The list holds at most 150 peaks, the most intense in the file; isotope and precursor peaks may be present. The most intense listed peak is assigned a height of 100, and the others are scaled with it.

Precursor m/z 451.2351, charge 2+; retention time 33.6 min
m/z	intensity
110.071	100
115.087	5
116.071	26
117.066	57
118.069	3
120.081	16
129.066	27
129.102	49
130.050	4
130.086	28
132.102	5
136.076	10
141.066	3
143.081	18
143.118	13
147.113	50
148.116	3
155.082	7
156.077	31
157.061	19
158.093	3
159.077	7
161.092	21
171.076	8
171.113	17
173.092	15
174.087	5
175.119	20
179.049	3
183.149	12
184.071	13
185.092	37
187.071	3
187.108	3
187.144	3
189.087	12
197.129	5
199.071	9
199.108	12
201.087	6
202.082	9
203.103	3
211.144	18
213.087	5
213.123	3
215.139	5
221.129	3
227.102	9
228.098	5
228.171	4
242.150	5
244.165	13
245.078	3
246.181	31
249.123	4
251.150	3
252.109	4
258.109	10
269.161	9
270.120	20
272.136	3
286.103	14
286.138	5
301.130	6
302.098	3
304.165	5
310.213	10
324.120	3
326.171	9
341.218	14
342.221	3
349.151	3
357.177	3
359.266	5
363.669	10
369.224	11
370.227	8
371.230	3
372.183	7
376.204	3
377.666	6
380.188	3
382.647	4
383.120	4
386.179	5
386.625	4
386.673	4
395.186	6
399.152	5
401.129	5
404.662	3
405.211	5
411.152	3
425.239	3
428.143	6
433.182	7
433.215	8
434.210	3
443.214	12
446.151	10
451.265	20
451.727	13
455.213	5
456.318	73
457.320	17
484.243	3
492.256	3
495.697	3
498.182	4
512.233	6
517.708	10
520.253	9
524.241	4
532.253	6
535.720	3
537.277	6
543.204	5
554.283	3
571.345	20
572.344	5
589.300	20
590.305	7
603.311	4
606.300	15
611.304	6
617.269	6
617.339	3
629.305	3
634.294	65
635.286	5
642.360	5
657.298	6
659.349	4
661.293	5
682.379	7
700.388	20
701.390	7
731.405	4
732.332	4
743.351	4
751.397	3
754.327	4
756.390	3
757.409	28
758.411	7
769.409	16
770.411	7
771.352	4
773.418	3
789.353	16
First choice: [Carbamidomethyl]-SGEDPLVK
P(correct): 85%
Runners-up: none found
Modifications: carbamidomethylation on the N-terminus
From protein: Guanine nucleotide-binding protein G(T) subunit gamma-T1 (GNGT1, P02698)
Residues whose order the peaks leave open: none
Peak annotations: 147.113 (y1), 246.181 (y2), 359.266 (y3), 456.318 (y4), 571.345 (y5), 700.388 (y6), 757.409 (y7), 202.082 (b2), 446.151 (b4), 543.204 (b5), 129.102 (y1-H2O), 130.086 (y1-NH3), 228.171 (y2-H2O), 682.379 (y6-H2O), 184.071 (b2-H2O), 428.143 (b4-H2O), 117.066 (a1), 174.087 (a2), 302.098 (int GED), 310.213 (int PLV), 326.171 (int DPL), 399.152 (int GEDP), 425.239 (int DPLV), 455.213 (int EDPL), 118.069 (a1 isotope), 148.116 (y1 isotope), 457.320 (y4 isotope), 572.344 (y5 isotope), 701.390 (y6 isotope), 758.411 (y7 isotope)

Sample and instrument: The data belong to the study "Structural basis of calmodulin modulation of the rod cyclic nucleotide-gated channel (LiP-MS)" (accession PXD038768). In terms of species, the sample is from Bos taurus. The digestion used trypsin. Which instrument and fragmentation? Orbitrap Exploris 480 and HCD.